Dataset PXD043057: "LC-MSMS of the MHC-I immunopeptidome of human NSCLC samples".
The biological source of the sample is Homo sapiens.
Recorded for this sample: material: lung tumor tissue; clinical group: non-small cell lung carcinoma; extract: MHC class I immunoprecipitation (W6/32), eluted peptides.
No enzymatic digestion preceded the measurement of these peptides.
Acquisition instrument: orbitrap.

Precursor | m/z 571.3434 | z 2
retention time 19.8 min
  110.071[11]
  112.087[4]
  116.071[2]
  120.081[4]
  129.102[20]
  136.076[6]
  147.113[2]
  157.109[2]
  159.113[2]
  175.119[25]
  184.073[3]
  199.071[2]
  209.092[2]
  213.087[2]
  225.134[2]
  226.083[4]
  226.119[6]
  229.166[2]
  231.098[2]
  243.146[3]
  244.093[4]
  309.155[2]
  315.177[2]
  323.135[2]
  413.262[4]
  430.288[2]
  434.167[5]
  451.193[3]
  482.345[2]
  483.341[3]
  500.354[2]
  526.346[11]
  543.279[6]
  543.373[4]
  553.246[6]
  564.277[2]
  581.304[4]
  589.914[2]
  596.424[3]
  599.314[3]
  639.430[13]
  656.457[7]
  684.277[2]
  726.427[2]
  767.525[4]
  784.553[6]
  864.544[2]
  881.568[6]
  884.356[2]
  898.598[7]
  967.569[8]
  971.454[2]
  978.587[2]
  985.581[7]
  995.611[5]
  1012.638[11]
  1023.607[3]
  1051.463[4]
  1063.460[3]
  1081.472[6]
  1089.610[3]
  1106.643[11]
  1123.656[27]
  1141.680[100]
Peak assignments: 175.12 is y1, 430.29 is y3, 543.37 is y4, 656.46 is y5, 784.55 is y6, 898.60 is y7, 1012.64 is y8, 244.09 is b2, 599.31 is b5, 967.57 is b8, 157.11 is y1-18, 413.26 is y3-17, 526.35 is y4-17, 639.43 is y5-17, 767.53 is y6-17, 881.57 is y7-17, 995.61 is y8-17, 226.08 is b2-18, 581.30 is b5-18, 1141.68 is p, 482.35 is int LIVR, 112.09 is imm. R-17
Candidates, best first:
1) ENNKLIVRR (prob. 99%)
Theoretical neutral mass: 1140.6727 Da
Matched intensity: 56%
Bonds covered: 7 of 8
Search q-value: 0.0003
From protein: Coagulation factor XIII A chain (F13A1, P00488)
Residues: 71-79
Protein's organism: Homo sapiens
Precursor neutral mass: 1140.672 Da